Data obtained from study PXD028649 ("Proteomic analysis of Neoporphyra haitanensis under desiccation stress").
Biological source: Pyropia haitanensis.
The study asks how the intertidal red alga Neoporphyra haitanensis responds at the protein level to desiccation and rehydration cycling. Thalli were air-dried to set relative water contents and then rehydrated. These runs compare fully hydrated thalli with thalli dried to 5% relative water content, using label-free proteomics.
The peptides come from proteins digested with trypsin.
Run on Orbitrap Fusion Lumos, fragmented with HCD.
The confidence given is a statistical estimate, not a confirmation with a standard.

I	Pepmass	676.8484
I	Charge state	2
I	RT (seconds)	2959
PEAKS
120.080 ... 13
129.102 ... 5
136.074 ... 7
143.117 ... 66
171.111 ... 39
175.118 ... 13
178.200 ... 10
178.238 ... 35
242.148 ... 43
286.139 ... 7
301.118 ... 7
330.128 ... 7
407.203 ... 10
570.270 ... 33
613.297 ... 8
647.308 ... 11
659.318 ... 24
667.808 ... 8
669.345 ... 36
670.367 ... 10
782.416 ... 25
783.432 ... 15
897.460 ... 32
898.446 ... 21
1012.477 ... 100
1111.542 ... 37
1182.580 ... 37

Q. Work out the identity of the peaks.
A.
y1+	175.118
y3+	407.203
y4+	570.270
y5+	669.345
y6+	782.416
y7+	897.460
y8+	1012.477
y9+	1111.542
y10+	1182.580
b2+	171.111
b3+	242.148
b8+	783.432
a2+	143.117
int AVD	286.139
int VDD	330.128
imm(Y)	136.074

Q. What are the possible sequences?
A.
  GIAVDDLVYMTR (confidence 99%)

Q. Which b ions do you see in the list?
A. b2, b3 and b8.

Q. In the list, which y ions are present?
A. y1, y3, y4, y5, y6, y7, y8, y9 and y10.

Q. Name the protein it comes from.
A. Uncharacterized protein (I4F81_000652, A0ACC3BJF0, Pyropia yezoensis), residues 158 to 169.

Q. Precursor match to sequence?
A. The computed m/z is 676.8476; the error is therefore +1.2 ppm.